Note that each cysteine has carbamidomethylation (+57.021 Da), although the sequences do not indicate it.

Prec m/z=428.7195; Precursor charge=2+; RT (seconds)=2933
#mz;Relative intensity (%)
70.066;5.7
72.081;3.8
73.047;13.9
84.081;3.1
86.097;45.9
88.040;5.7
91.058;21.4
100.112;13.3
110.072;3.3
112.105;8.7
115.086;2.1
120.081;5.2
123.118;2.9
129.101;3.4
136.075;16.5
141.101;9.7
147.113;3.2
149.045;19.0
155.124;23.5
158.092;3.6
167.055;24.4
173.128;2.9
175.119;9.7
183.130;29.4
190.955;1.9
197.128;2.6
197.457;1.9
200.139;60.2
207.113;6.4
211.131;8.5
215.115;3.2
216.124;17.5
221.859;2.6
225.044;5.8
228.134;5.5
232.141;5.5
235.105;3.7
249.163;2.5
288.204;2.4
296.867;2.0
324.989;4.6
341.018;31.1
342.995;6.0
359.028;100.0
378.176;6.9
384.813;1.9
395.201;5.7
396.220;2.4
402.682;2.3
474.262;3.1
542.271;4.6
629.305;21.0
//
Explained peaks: {"200.139": "a2", "86.097": "L/I immonium", "629.305": "y5", "136.075": "Y immonium", "175.119": "y1", "378.176": "y3-NH3", "395.201": "y3", "232.141": "y2", "228.134": "b2", "120.081": "F immonium", "542.271": "y4", "158.092": "y1-NH3", "215.115": "y2-NH3"}
Peptide: NISFYGR, very strong
Mods: none | Theoretical neutral mass: 855.4239 Da | Precursor mass error: +0.6 ppm | Matched intensity: 32% | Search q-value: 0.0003 | Source protein: Capsular polysaccharide biosynthesis protein Cps4F (cps4F, A0A0H2UNL7)

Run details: Species: Streptococcus pneumoniae TIGR4. The study checks for ribosomal protein bL27 and its N-terminal processing in purified 70S ribosomes of Streptococcus pneumoniae. Ribosomes from wild-type TIGR4 are compared with those from a TIGR4 mutant lacking the Prp protease, one run each. Sample details: strain: TIGR4; material: purified 70S ribosome; extract: in-gel trypsin digest, three gel slices. Proteins were digested with trypsin. MS/MS acquired on Q Exactive HF.